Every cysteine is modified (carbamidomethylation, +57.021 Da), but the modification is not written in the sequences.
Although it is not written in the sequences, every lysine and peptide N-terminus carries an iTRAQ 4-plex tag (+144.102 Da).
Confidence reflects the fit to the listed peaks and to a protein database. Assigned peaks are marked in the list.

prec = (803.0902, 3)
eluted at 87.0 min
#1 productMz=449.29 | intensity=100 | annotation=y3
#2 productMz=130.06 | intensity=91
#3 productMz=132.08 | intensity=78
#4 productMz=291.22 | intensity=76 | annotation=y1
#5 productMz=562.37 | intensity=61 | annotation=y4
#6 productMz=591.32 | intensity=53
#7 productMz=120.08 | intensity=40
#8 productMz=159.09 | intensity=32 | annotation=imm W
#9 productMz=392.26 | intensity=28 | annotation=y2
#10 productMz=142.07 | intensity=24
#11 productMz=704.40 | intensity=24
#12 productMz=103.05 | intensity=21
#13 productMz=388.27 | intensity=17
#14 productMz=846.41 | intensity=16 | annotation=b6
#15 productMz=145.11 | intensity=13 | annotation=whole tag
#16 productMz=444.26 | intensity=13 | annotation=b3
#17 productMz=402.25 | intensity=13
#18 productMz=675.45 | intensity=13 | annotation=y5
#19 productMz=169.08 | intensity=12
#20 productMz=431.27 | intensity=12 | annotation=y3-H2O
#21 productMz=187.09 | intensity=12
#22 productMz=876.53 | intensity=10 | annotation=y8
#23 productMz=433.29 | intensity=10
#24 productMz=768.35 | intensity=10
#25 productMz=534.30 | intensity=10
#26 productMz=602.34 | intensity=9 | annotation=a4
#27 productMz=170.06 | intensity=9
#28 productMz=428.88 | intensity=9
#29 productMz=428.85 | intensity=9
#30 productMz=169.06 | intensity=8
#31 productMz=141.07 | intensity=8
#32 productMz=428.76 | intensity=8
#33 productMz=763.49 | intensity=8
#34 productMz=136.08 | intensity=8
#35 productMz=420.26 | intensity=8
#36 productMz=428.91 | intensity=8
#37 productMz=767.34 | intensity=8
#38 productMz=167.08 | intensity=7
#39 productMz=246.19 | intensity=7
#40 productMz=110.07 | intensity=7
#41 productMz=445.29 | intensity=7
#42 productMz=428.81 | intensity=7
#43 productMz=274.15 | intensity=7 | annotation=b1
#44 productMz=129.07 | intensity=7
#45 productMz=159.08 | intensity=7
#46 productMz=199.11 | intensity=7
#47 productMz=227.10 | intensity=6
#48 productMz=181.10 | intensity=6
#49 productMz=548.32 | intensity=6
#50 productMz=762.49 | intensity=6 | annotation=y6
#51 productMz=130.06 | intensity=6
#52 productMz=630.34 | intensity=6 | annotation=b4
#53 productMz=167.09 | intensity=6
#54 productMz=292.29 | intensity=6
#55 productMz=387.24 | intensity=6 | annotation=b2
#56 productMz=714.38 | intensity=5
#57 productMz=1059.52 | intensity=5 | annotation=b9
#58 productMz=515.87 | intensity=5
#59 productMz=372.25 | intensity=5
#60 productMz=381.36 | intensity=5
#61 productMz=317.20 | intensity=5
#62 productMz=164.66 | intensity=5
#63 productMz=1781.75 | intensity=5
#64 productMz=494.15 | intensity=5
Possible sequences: {"EIGWTDVGGWTGQGGSILGTK": "confident, 99%"}
Mods: only the fixed ones
Chemical formula: C102[13C]6H167N27[15N]2O33
Precursor error: +2.7 ppm
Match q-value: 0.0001
From protein: ATP-dependent 6-phosphofructokinase, platelet type (PFKP, Q01813)
Protein positions: 460-480
Species: Homo sapiens
Neutral mass: 2406.249 Da
Residues the ladder does not order: T5-D6, V7-G9, W10-Q13

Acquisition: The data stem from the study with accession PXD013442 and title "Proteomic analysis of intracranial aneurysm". Taxon: Homo sapiens. The protease used was trypsin. The instrument was LTQ Orbitrap, and the fragmentation method was HCD.